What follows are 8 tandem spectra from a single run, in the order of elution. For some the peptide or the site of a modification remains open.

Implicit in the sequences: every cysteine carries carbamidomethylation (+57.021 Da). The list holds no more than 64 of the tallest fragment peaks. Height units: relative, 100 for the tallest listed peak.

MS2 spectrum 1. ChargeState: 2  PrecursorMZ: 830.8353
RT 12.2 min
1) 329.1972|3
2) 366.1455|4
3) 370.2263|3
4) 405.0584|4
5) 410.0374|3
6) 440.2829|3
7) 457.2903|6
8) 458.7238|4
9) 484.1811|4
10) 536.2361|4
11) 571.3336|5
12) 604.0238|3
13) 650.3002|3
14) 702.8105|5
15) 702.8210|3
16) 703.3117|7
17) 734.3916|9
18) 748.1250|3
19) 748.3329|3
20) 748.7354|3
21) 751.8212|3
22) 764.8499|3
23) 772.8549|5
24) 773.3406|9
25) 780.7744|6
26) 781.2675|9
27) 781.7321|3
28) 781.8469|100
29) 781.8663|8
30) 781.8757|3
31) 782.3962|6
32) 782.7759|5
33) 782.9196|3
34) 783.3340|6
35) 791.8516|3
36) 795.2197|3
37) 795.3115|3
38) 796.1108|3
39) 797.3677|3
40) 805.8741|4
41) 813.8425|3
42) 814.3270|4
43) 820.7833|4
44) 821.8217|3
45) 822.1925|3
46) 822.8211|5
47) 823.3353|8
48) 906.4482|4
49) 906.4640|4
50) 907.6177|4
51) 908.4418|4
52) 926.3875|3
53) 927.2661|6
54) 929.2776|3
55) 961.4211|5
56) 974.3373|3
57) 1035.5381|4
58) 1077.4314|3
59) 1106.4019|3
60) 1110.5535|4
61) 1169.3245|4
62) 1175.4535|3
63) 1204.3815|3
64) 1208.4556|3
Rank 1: ASGS[Phospho]ENEGDYNPGRK (prob. 85%)
Mods: phosphorylation on S4; Elemental formula: C63H98N21O30P; Intensity explained: 43%
Ion assignments: 457.29 [y4]; 571.33 [y5]; 734.39 [y6]; 906.45 [y8]; 795.31 [y14 2+]; 927.27 [b9]; 1204.38 [b11]; 702.81 [y13-H3PO4 2+]; 795.22 [b8-NH3]; 1106.40 [b11-H3PO4]; 781.85 [prec-H3PO4 2+]; 821.82 [prec-H2O 2+]; 703.31 [y13-H3PO4 2+ 13C]

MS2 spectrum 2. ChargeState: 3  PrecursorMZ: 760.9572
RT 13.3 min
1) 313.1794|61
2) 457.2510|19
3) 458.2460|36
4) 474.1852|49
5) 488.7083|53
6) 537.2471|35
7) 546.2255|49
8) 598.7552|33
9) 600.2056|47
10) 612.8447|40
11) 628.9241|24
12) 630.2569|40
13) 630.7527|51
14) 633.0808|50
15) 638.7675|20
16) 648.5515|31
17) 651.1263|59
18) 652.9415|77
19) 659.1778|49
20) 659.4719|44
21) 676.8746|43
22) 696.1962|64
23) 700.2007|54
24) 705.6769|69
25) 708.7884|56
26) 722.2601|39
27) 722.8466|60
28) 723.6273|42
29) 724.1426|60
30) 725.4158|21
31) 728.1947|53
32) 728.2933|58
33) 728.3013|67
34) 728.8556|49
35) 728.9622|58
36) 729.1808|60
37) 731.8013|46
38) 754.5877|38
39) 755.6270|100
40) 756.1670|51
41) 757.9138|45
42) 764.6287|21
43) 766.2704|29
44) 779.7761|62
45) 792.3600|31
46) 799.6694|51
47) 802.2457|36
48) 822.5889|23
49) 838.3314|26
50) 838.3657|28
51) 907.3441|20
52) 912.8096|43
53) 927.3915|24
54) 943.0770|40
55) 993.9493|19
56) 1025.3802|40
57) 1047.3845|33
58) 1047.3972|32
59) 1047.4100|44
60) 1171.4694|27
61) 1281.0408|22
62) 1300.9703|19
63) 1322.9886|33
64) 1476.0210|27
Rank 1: TSGGDHAPDS[Phospho]PSGENS[Phospho]PAPQGR (prob. 80%)
Ion assignments: 457.25 [y4]; 313.18 [y6 2+]; 638.77 [y12 2+]; 722.26 [y13 2+]; 779.78 [y14 2+]; 838.33 [b9]; 912.81 [b18 2+]; 1025.38 [b20 2+]; 630.26 [y12-NH3 2+]; 907.34 [b10-H3PO4]; 546.23 [b12-H3PO4 2+]; 728.30 [prec-H3PO4 3+]; 630.75 [y12-NH3 2+ 13C]

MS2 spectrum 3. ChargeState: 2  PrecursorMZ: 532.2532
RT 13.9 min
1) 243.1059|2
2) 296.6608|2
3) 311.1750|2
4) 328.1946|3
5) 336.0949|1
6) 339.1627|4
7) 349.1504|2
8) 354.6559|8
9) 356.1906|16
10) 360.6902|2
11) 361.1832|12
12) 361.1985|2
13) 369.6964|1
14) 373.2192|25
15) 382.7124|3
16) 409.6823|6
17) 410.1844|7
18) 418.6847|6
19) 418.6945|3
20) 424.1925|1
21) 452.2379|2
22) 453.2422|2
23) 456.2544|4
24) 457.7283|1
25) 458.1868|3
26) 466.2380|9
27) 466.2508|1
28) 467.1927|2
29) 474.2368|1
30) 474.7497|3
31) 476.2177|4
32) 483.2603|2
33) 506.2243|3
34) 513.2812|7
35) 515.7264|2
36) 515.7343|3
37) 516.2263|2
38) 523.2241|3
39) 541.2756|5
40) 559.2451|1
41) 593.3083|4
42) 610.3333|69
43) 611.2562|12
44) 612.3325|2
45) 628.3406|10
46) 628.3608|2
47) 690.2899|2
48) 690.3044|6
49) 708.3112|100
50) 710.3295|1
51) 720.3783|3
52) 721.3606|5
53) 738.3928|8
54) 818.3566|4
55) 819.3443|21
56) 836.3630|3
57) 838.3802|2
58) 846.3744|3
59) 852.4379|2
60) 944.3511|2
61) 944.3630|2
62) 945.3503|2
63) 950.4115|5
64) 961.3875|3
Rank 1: LNQPGT[Phospho]PTR (prob. 99%)
Mods: phosphorylation on T6; Elemental formula: C41H71N14O17P; Intensity explained: 72%
Ion assignments: 373.22 [y3]; 611.26 [y5]; 708.31 [y6]; 354.66 [y6 2+]; 836.36 [y7]; 418.68 [y7 2+]; 950.41 [y8]; 356.19 [b3]; 453.24 [b4]; 456.25 [y4-H3PO4]; 513.28 [y5-H3PO4]; 610.33 [y6-H3PO4]; 690.29 [y6-H2O]; 738.39 [y7-H3PO4]; 818.36 [y7-H2O]; 819.34 [y7-NH3]; 369.70 [y7-H3PO4 2+]; 409.68 [y7-H2O 2+]; 852.44 [y8-H3PO4]; 467.19 [y8-NH3 2+]; 339.16 [b3-NH3]; 593.31 [b6-H3PO4]; 328.19 [a3]; 483.26 [prec-H3PO4 2+]; 243.11 [int(NQ)]; 336.09 [int(PGT[Phospho])]

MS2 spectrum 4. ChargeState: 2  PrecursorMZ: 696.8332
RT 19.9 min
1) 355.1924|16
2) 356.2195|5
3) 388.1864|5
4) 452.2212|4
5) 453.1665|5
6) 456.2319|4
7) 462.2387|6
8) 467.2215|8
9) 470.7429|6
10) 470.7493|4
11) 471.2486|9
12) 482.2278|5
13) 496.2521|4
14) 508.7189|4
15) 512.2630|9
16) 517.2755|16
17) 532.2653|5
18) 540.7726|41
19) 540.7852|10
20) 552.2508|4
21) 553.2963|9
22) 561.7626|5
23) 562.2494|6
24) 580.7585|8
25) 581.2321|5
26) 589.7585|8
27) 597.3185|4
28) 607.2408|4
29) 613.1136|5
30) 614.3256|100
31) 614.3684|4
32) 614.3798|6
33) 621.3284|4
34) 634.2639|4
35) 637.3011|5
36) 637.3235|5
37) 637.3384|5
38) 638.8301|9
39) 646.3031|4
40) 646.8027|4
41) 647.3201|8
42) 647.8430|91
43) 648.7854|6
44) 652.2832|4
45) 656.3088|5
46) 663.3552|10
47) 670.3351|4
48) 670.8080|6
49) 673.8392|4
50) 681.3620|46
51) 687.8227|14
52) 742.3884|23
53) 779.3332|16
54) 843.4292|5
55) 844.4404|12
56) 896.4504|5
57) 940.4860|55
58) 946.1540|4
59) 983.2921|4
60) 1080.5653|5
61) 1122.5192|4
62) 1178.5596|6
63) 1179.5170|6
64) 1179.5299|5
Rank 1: TLGT[Phospho]PTQPGSTPR (prob. 99%)
Mods: phosphorylation on T4; Elemental formula: C55H94N17O23P; Intensity explained: 69%
Ion assignments: 517.28 [y5]; 614.33 [y6]; 742.39 [y7]; 843.43 [y8]; 940.49 [y9]; 470.74 [y9 2+]; 589.76 [y11 2+]; 646.30 [y12 2+]; 453.17 [b4]; 779.33 [b7]; 462.24 [y9-NH3 2+]; 512.26 [y10-H3PO4 2+]; 552.25 [y10-H2O 2+]; 540.77 [y11-H3PO4 2+]; 580.76 [y11-H2O 2+]; 597.32 [y12-H3PO4 2+]; 637.30 [y12-H2O 2+]; 355.19 [b4-H3PO4]; 553.30 [b6-H3PO4]; 681.36 [b7-H3PO4]; 647.84 [prec-H3PO4 2+]; 687.82 [prec-H2O 2+]; 646.80 [y12 2+ 13C]

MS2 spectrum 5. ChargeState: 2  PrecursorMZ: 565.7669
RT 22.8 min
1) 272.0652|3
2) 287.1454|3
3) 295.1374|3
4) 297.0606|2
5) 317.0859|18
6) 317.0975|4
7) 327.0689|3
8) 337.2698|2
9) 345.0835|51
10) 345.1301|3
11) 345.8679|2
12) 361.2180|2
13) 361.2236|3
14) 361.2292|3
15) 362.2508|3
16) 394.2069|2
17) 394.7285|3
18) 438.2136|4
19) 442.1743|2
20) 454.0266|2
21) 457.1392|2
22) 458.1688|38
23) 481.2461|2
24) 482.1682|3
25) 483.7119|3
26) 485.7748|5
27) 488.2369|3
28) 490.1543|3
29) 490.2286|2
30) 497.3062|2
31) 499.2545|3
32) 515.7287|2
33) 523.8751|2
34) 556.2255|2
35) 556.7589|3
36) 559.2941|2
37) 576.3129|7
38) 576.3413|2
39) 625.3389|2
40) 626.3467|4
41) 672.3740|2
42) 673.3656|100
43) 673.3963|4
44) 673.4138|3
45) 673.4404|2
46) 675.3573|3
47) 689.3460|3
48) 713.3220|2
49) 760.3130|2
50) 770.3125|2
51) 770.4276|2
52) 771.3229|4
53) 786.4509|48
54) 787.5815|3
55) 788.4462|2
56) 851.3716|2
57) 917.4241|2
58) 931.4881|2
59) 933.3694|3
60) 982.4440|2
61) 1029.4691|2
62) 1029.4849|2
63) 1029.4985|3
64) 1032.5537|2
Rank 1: TY[Phospho]LPSQVSR (prob. 95%)
Mods: phosphorylation on Y2; Elemental formula: C46H76N13O18P; Intensity explained: 68%
Ion assignments: 361.22 [y3]; 576.31 [y5]; 673.37 [y6]; 786.45 [y7]; 1029.47 [y8]; 345.08 [b2]; 458.17 [b3]; 770.31 [b6]; 559.29 [y5-NH3]; 327.07 [b2-H2O]; 851.37 [b7-H2O]; 317.09 [a2]; 556.76 [prec-H2O 2+]; 499.25 [int(PSQVS)]

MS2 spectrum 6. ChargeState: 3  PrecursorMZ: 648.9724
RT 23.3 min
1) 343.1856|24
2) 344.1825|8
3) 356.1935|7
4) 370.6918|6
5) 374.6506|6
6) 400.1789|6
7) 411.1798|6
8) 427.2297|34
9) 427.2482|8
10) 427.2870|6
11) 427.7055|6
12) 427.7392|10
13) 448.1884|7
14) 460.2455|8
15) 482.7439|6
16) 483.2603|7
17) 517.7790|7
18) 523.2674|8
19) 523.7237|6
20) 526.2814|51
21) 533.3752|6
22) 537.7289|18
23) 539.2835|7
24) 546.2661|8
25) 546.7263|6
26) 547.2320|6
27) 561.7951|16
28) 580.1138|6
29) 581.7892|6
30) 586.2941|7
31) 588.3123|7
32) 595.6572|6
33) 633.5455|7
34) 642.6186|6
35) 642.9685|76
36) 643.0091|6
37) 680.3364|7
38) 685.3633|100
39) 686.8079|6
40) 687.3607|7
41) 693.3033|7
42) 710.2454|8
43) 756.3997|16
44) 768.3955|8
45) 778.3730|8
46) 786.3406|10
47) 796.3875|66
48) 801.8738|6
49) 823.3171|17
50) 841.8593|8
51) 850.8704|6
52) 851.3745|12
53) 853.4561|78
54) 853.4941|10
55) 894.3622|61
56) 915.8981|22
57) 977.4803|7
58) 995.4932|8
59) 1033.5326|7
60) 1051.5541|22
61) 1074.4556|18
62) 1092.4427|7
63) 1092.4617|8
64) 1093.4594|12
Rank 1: SDKS[Phospho]PDLAPTPAPQSTPR (prob. 85%) / S[Phospho]DKSPDLAPTPAPQSTPR (prob. 10%)
Mods: phosphorylation on S4; Elemental formula: C79H130N23O32P; Intensity explained: 67%
Ion assignments (first sequence): 588.31 [y5]; 685.36 [y6]; 343.19 [y6 2+]; 756.40 [y7]; 853.46 [y8]; 427.23 [y8 2+]; 1051.55 [y10]; 526.28 [y10 2+]; 561.80 [y11 2+]; 710.25 [b6]; 823.32 [b7]; 894.36 [b8]; 1092.46 [b10]; 356.19 [y3-NH3]; 1033.53 [y10-H2O]; 400.18 [b4-H3PO4]; 796.39 [b8-H3PO4]; 1074.46 [b10-H2O]; 537.73 [b10-H2O 2+]; 546.27 [b11-H3PO4 2+]; 581.79 [b12-H3PO4 2+]; 642.97 [prec-H2O 3+]

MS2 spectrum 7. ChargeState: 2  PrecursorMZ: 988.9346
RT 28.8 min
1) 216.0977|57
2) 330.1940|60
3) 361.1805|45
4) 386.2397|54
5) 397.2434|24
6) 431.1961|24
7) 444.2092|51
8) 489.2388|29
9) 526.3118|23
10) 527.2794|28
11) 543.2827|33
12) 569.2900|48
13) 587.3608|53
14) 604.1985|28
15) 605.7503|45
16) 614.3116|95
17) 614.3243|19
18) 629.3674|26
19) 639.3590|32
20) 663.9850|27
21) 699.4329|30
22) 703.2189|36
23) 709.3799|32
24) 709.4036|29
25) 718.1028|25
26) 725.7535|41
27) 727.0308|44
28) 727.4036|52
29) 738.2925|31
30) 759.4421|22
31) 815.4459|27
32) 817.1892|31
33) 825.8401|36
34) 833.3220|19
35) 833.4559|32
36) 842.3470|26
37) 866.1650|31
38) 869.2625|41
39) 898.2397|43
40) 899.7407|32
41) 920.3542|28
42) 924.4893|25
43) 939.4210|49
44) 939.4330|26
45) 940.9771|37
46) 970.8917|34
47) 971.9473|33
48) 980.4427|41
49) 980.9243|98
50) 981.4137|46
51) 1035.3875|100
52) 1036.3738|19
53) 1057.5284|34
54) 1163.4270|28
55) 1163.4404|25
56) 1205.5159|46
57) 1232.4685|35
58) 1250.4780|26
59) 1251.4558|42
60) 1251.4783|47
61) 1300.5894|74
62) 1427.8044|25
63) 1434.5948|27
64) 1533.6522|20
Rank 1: SQIDVALSQDSTY[Phospho]QGER (prob. 99%)
Mods: phosphorylation on Y13; Elemental formula: C78H126N23O35P; Intensity explained: 30%
Ion assignments: 361.18 [y3]; 489.24 [y4]; 833.32 [y6]; 920.35 [y7]; 1035.39 [y8]; 1163.44 [y9]; 1250.48 [y10]; 1434.59 [y12]; 1533.65 [y13]; 216.10 [b2]; 444.21 [b4]; 543.28 [b5]; 614.31 [b6]; 727.40 [b7]; 1057.53 [b10]; 1232.47 [y10-H2O]; 709.38 [b7-H2O]; 924.49 [b9-H2O]

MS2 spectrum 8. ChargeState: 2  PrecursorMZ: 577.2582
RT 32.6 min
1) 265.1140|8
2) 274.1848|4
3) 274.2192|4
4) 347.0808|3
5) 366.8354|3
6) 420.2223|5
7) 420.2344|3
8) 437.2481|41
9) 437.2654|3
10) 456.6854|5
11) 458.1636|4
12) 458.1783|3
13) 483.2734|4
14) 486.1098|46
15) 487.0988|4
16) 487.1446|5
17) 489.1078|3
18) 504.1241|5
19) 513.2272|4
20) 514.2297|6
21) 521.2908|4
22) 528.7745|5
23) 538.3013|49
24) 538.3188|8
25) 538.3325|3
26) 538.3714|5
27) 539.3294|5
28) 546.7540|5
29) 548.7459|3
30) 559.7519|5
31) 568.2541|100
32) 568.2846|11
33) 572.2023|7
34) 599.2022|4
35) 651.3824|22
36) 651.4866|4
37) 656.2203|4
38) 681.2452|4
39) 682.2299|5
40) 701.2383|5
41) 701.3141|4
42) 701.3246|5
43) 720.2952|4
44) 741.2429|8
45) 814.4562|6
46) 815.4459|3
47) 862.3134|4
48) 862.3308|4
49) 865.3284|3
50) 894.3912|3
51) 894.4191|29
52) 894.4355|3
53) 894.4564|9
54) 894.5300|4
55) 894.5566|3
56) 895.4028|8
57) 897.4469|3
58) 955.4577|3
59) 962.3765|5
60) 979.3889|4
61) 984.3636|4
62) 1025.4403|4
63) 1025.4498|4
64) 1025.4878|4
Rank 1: QMY[Phospho]ITYVR (prob. 99%)
Mods: phosphorylation on Y3; Elemental formula: C49H77N12O16PS; Intensity explained: 59%; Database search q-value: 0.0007
Ion assignments: 274.18 [y2]; 437.25 [y3]; 538.30 [y4]; 651.38 [y5]; 894.42 [y6]; 1025.45 [y7]; 513.23 [y7 2+]; 979.39 [b7]; 420.22 [y3-NH3]; 486.11 [b3-NH3]; 599.20 [b4-NH3]; 862.31 [b6-H2O]; 962.38 [b7-NH3]; 568.25 [prec-H2O 2+]; 458.16 [int(Y[Phospho]IT)]

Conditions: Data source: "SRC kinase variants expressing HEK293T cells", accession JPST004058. The sample was taken from Homo sapiens. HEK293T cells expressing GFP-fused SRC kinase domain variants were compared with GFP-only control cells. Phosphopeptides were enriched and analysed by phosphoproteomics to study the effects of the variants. Sample details: strain: HEK293T; material: cell lysate; extract: TiO2 phosphopeptide enrichment. Proteins were subjected to digestion with trypsin.